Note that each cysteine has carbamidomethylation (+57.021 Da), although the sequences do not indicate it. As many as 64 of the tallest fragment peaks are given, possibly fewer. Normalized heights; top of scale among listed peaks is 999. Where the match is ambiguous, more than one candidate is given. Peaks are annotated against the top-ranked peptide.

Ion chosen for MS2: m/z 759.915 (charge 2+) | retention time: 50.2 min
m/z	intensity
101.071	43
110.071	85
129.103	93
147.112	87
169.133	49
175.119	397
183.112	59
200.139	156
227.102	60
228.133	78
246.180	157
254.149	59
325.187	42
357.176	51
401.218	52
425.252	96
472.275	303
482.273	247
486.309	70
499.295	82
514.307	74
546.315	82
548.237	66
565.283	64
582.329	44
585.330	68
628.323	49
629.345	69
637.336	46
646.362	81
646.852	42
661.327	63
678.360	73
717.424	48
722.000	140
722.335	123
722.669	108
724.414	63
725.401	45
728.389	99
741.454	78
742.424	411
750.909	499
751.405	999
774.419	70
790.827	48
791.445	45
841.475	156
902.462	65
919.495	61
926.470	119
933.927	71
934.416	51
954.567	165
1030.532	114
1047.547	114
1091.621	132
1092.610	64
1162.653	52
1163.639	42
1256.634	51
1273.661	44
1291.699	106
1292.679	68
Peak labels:
parent-NH3++	751.405
parent-H2O++	750.909
y4	472.275
y8	954.567
y2	246.180
y7	841.475
a2	200.139
y9	1091.621
b9-NH3	1030.532
b9	1047.547
y11	1291.699
y6	728.389
y1-H2O	129.103
y1	147.112
imm. H	110.071
y9++	546.315
y11++	646.362
b2	228.133
b6	678.360
b7-NH3	774.419
b5-NH3	548.237
b8-NH3	902.462
b5	565.283
b6-NH3	661.327
b8	919.495
int(PE)	227.102
y10	1162.653
b3	357.176
b11-NH3	1256.634
b11-H2O++	628.323
b11++	637.336
b7	791.445
b11	1273.661
y5-H2O	582.329
a1	101.071
Sequence: QVEAHLLQQPEVK
Confidence in the match: firm
Modifications: none
Molecular formula: C67H111N19O21
Theoretical neutral mass: 1517.8202 Da
Intensity explained: 61%
Bond coverage: 10 of 12
Residues the ladder does not order: Q1-V2, P10-E11

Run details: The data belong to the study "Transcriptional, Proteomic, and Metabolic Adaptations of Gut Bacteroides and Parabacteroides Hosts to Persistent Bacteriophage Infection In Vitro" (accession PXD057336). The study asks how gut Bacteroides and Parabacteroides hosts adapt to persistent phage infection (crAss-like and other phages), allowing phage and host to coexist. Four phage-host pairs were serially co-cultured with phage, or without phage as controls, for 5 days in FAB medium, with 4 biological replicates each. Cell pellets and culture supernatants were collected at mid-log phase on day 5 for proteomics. Proteolysis was carried out with trypsin. The instrument was Orbitrap Exploris 480, and the fragmentation method was HCD.